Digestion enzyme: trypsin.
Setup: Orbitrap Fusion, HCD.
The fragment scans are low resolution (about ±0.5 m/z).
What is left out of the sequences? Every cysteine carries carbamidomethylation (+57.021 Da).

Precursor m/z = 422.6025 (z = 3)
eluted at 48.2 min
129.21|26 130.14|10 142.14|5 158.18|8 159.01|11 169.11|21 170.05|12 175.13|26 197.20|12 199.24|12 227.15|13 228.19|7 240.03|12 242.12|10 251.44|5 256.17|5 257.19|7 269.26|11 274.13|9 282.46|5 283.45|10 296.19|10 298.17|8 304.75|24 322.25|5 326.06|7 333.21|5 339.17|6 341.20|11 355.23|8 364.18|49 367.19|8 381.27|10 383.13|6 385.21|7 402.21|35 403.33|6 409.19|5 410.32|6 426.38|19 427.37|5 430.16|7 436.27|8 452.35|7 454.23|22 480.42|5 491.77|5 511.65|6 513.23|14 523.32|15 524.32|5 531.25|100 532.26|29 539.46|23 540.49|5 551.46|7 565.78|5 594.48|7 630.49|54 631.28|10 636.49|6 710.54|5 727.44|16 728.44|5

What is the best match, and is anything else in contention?
LKLLAPVEQVR
Probability: 0.98
Other candidates: n/a

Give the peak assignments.
y4 531.25; y5 630.49; y6 2+ 364.18; y3 402.21; y4 iso1 532.26; y1 175.13; b5 539.46; y6 727.44; y4-H2O or y9 2+ 513.23; b2 242.12; y2 274.13; b3 355.23; b6 636.49; y3 iso1 403.33; b5 iso1 540.49; y6 iso1 728.44; y2-H2O 256.17

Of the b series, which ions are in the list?
b2, b3, b5 and b6.

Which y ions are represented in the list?
y1, y2, y3, y4, y5 and y6.